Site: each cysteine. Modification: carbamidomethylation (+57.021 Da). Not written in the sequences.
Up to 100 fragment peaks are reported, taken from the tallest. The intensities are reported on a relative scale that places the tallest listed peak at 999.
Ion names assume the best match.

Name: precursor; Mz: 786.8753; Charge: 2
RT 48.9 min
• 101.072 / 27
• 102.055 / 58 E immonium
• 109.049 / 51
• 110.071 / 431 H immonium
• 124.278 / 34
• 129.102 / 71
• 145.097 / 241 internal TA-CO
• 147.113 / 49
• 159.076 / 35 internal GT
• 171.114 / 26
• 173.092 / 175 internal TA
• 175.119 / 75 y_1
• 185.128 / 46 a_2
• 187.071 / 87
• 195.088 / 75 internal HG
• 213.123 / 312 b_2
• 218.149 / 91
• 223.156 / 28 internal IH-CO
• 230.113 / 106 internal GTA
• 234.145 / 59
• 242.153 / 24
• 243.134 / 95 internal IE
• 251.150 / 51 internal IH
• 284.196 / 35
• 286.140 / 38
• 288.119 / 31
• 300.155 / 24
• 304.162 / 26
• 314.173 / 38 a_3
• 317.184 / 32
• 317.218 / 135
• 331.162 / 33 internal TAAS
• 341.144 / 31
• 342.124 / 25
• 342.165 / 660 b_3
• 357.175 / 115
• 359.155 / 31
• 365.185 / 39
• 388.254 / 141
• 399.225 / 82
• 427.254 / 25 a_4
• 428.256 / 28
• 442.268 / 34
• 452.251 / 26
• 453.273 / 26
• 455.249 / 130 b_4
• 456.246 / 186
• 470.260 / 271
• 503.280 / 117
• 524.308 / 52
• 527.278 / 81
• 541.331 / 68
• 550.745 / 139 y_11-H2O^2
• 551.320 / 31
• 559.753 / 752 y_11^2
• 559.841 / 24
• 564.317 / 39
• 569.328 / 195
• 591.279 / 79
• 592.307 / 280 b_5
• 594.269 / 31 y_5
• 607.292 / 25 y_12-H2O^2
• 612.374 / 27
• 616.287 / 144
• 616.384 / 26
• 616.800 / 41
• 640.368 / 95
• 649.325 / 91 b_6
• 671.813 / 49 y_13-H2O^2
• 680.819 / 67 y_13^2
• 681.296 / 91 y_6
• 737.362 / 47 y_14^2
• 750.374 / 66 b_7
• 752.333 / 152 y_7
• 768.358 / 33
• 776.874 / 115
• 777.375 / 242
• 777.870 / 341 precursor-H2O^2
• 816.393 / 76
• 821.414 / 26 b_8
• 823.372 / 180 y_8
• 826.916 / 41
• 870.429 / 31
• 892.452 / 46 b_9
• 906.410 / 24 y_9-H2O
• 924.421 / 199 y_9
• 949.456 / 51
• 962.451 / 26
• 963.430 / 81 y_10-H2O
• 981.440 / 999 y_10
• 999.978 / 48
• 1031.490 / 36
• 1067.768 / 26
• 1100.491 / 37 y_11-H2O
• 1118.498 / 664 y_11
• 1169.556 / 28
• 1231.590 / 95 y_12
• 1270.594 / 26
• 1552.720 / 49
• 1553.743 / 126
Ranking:
1) (+42.01)-GIEIHGTAASTCTGR, probability 99%
Theoretical neutral mass: 1571.7362 Da
Precursor error: -0.1 ppm
Intensity explained: 65%
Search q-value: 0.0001
Protein: glutathione transferase (AXG93_412s1020, A0A176VP93)
Residues: 2-16
Neutral mass: 1571.736 Da

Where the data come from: In terms of species, the sample is from Marchantia polymorpha. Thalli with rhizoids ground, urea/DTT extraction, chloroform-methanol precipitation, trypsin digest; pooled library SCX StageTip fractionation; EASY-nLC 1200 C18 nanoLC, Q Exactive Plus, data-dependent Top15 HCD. Conditions of this sample: run type: fraction series; material: thallus with rhizoids; pooled conditions: Tak-1, Tak-2, Mpfer-1, Mpmri-1; extract: strong cation exchange fractionation; fraction: SCX fraction 5. Digest: trypsin. Spectra from Q Exactive Plus, fragmentation method HCD.